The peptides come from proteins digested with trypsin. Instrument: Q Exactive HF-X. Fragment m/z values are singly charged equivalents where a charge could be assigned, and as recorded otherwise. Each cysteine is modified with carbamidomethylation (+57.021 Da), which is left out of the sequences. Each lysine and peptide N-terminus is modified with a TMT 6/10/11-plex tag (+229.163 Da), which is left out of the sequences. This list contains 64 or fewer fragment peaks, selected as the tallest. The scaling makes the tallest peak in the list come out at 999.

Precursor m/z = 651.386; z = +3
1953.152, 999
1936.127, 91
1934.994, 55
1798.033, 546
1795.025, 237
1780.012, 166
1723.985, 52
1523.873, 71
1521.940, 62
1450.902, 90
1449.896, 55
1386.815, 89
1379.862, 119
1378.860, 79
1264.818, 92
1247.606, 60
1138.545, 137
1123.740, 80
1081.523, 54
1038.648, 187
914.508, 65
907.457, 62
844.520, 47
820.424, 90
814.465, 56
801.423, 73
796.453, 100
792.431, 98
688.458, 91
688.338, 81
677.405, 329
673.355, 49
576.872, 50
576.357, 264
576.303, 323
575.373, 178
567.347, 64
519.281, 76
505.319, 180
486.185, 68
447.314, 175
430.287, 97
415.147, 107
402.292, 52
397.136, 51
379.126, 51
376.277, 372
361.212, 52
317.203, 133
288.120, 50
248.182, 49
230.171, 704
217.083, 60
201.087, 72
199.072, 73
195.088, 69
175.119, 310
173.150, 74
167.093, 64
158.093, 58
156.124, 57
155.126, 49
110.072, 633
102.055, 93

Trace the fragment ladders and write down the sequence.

Precursor m/z 651.386, charge 3+, neutral mass 1951.136 Da.

y ions in order from the C-terminus, measured from water plus a proton (19.018):
y1 175.119: +156.101 = R
y 688.338: +513.219 = residues not identified by this step
y 801.423: +113.085 = L/I
y 914.508: +113.085 = L/I
What remains between the final y ion and the whole peptide (MH+)? 1037.64 = residues not identified by this step

From a start of one proton (1.007), the b ions read from the N-terminal end:
b1 317.203: +316.196 = S with the terminal +229.16
b2 430.287: +113.084 = L/I
b3 567.347: +137.060 = H
b5 1038.648: +471.301 = possibly K(+229.16) + N
b7 1264.818: +226.170 = perhaps L/I + L/I
b8 1378.860: +114.042 = N
b9 1449.896: +71.036 = A

b 1449.896 plus y 175.119 differs from the neutral mass plus two protons by 328.14 = residues not identified by this step

From these steps alone: SLH{471.301}LLNA{328.14}R. Read L as L or I.

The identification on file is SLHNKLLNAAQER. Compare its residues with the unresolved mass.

471.301 Da is NK[+229.1629], whose residues add up to 471.301.
328.14 Da is AQE, whose residues add up to 328.138.
Its calculated mass is 1951.137 Da, and the precursor gives 1951.136.

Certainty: 0.99
Labelled peaks: 102.055 imm. E, 110.072 imm. H, 158.093 y1-NH3, 175.119 y1, 230.171 intact tag, 317.203 b1, 402.292 a2, 430.287 b2, 567.347 b3, 688.338 y6, 801.423 y7, 914.508 y8, 1038.648 b5, 1264.818 b7, 1378.860 b8, 1379.862 b8 13C, 1449.896 b9, 1450.902 b9 13C